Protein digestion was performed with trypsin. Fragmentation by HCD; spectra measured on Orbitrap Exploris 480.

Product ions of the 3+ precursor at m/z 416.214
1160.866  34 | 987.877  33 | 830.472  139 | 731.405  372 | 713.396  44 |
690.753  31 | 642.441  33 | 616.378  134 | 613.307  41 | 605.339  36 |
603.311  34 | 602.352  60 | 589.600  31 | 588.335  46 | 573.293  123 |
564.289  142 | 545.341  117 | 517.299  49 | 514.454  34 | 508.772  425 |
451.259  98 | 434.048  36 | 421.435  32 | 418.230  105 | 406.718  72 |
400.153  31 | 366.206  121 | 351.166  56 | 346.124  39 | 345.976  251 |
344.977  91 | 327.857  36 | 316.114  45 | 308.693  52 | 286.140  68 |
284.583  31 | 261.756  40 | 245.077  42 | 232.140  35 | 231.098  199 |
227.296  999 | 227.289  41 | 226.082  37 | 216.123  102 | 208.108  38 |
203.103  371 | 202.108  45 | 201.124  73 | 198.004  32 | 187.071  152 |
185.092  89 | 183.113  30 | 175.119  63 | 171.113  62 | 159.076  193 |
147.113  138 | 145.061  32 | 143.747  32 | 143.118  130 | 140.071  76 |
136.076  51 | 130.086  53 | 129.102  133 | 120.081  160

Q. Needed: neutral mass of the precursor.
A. Taking the proton mass 1.00728 off the m/z and then multiplying by 3 gives 1245.620 Da.

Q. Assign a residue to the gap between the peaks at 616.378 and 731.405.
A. The spacing of 115.027 matches aspartate (D), whose residue mass is 115.027.

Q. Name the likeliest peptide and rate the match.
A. TEDAVDAERLK
How sure: 0.99

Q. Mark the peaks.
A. {"147.113": "y1", "545.341": "y4", "616.378": "y5", "308.693": "y5++", "731.405": "y6", "366.206": "y6++", "830.472": "y7", "451.259": "y8++", "508.772": "y9++", "573.293": "y10++", "231.098": "b2", "346.124": "b3", "129.102": "y1-H2O", "130.086": "y1-NH3", "713.396": "y6-H2O", "564.289": "y10-H2O++", "203.103": "a2", "286.140": "DAV internal", "316.114": "EDA internal"}

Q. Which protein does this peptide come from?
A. Complement C3 (C3, P01024), residues 991 to 1001.

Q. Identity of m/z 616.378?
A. The m/z 616.378 peak is y5, meaning the last 5 residues (AERLK), charge 1+.

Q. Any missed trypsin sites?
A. Missed sites: 1, after R9.

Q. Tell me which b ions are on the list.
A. b2 and b3.